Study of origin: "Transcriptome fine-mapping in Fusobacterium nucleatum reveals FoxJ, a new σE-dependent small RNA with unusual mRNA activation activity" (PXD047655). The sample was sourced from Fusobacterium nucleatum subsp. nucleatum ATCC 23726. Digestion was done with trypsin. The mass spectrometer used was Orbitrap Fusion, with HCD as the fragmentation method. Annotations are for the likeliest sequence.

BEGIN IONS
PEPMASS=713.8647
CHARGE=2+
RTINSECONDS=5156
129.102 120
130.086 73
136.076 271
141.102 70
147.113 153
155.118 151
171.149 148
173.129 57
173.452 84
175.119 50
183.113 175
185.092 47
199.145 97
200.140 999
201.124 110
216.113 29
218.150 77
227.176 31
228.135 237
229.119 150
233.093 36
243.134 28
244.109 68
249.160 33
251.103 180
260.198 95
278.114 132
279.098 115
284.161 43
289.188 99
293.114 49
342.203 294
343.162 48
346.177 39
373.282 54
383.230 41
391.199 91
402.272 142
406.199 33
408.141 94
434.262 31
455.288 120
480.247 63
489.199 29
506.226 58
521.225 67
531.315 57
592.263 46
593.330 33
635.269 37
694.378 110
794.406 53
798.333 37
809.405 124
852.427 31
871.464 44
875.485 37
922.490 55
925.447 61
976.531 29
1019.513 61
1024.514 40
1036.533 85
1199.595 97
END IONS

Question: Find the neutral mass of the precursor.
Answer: By the relation M = (m/z − 1.00728) × 2, M is 1425.715 Da.

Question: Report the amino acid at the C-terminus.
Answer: K (lysine).

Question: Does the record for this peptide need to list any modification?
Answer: Negative.

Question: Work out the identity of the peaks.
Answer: [(147.113, "y1+ +K"), (218.150, "y2+ +A"), (289.188, "y3+ +A"), (402.272, "y4+ +L"), (531.315, "y5+ +E"), (694.378, "y6+ +Y"), (809.405, "y7+ +D"), (922.490, "y8+ +I"), (1036.533, "y9+ +N"), (1199.595, "y10+ +Y"), (228.135, "b2+ +NI"), (391.199, "b3+ +Y"), (129.102, "y1-H2O+"), (130.086, "y1-NH3+"), (201.124, "y2-NH3+"), (1019.513, "y9-NH3+"), (200.140, "a2+"), (229.119, "int ID"), (243.134, "int EL"), (251.103, "int DY-CO"), (278.114, "int YN"), (279.098, "int DY"), (293.114, "int YE"), (343.162, "int NID"), (406.199, "int YEL"), (408.141, "int DYE"), (506.226, "int YNID"), (521.225, "int IDYE"), (136.076, "immonium Y")]

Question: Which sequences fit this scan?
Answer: NIYNIDYELAAK (0.99)